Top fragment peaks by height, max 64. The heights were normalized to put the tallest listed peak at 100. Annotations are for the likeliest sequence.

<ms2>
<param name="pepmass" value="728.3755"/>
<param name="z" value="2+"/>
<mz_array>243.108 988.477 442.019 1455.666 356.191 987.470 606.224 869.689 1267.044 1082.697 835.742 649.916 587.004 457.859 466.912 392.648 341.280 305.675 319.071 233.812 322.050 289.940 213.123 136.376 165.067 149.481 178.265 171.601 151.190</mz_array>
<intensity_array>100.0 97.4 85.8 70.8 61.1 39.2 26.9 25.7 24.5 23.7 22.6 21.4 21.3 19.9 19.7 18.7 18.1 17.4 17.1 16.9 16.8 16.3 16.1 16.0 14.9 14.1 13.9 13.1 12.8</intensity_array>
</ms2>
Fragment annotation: 243.108 b2 | 356.191 b3 | 987.470 y9
Potential peptides: {"NQILPQEDTNGVK": "90%"}
Monoisotopic mass: 1454.7365 Da; Precursor error: -0.1 ppm; Explained intensity: 23%; Bond coverage: 3 of 12; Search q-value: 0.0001; Observed mass: 1454.736 Da; Residues the ladder does not order: N1-Q2, P5-K13

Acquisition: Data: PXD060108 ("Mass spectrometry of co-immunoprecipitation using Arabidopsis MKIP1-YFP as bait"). Sample species: Arabidopsis thaliana. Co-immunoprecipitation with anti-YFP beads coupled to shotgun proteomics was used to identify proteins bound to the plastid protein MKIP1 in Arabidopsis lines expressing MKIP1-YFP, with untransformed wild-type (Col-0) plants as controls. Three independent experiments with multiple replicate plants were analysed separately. Experimental condition: strain: Col-0; extract: anti-YFP co-immunoprecipitate. The proteins underwent trypsin digestion. MS/MS acquired on Q Exactive. Fragment peaks have been charge-reduced to 1+ wherever their charge could be determined.